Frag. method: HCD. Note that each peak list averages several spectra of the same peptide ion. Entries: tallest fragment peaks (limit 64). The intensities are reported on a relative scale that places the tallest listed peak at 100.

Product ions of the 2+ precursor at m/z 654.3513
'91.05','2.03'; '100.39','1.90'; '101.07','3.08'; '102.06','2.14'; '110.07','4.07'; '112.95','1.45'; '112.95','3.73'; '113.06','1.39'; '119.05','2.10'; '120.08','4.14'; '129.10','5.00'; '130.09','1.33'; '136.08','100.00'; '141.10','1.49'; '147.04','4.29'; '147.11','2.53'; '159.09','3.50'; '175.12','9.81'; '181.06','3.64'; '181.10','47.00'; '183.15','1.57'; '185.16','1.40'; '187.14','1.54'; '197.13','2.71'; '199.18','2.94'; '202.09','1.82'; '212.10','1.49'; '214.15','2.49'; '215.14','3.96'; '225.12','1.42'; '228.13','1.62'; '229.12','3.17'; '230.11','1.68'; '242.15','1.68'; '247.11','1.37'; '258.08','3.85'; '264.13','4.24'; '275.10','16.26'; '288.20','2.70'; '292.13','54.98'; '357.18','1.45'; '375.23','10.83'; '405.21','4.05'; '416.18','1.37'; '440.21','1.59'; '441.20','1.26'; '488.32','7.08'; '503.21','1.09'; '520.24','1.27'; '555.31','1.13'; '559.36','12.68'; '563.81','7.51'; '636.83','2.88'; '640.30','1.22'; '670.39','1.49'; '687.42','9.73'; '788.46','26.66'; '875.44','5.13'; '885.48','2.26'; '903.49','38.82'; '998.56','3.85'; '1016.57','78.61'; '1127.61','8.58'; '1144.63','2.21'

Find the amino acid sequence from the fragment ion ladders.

The neutral mass calculated from the precursor m/z 654.3513 and charge 2+ is 1306.688 Da.

y series, read from the C-terminus, starting from water plus a proton (19.018):
y1 175.12: +156.10 = R
y2 288.20: +113.08 = L/I
y3 375.23: +87.03 = S
y4 488.32: +113.09 = L/I
y5 559.36: +71.04 = A
y6 687.42: +128.06 = Q
y7 788.46: +101.04 = T
y8 903.49: +115.03 = D
y9 1016.57: +113.08 = L/I
y10 1144.63: +128.06 = Q
Difference between MH+ and the last y ion: 163.07 = Y

b series, N-terminal end first, starting from the mass of a proton (1.007):
b2 292.13: +291.12 = maybe Q + Y; order not shown
b3 405.21: +113.08 = L/I
b4 520.24: +115.03 = D

For the matched peptide, YQLDTQALSLR, the calculated mass is 1306.688 Da. The ladders do not distinguish L from I.

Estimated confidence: 99%
Identified fragments: 175.12 -> y1 | 288.20 -> y2 | 375.23 -> y3 | 488.32 -> y4 | 559.36 -> y5 | 687.42 -> y6 | 788.46 -> y7 | 903.49 -> y8 | 1016.57 -> y9 | 1144.63 -> y10 | 292.13 -> b2 | 405.21 -> b3 | 520.24 -> b4 | 670.39 -> y6-NH3 | 885.48 -> y8-H2O | 998.56 -> y9-H2O | 1127.61 -> y10-NH3 | 563.81 -> y10-H2O(2+) | 275.10 -> b2-NH3 | 503.21 -> b4-NH3 | 264.13 -> a2 | 212.10 -> int(TQ-H2O) | 214.15 -> int(QL-CO) | 229.12 -> int(LD) | 230.11 -> int(TQ) | 242.15 -> int(QL) | 357.18 -> int(QLD) | 416.18 -> int(DTQA) | 101.07 -> imm(Q) | 136.08 -> imm(Y)